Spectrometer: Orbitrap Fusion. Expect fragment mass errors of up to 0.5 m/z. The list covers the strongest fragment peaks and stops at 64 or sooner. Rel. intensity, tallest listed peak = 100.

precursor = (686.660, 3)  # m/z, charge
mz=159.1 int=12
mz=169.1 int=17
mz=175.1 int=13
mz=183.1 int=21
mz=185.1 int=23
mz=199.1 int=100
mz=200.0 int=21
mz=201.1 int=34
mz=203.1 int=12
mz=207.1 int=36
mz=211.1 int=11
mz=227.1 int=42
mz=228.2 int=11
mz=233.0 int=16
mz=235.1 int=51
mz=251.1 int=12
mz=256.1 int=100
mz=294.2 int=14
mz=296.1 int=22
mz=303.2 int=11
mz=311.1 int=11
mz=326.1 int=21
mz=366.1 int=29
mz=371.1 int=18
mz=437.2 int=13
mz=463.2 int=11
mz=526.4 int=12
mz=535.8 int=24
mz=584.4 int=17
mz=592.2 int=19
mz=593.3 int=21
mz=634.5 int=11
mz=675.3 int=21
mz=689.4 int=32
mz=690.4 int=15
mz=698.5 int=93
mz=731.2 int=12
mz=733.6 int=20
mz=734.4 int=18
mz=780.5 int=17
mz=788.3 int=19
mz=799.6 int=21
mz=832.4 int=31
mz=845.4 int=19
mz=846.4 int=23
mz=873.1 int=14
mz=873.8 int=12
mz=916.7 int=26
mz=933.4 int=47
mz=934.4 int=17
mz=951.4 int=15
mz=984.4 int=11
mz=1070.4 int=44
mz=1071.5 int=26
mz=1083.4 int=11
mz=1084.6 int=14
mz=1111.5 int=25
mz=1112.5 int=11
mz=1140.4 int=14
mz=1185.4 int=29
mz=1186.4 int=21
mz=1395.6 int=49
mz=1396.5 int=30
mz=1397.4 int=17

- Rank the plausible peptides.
  LLSFMAPIDHTTMNDDAR(+10)
Match probability: 0.99
Next best: -

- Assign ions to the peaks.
  185.1 y1, 199.1 a2, 227.1 b2, 256.1 y2, 296.1 b3-H2O, 366.1 y6^2, 371.1 y3, 535.8 y9^2, 592.2 b5, 593.3 y10^2, 689.4 y12-H2O^2, 698.5 y12^2, 731.2 y6, 799.6 y14^2, 832.4 y7, 873.1 y15^2, 916.7 y16^2, 933.4 y8, 934.4 y8 M+1, 1070.4 y9, 1071.5 y9 M+1, 1185.4 y10, 1186.4 y10 M+1, 1395.6 y12, 1396.5 y12 M+1

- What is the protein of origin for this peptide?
  Protein AATF (AATF, Q9NY61), residues 523 to 540.

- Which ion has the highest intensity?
  m/z 199.1 is labelled a2, which refers to the first 2 residues (LL), charge 1+, minus CO.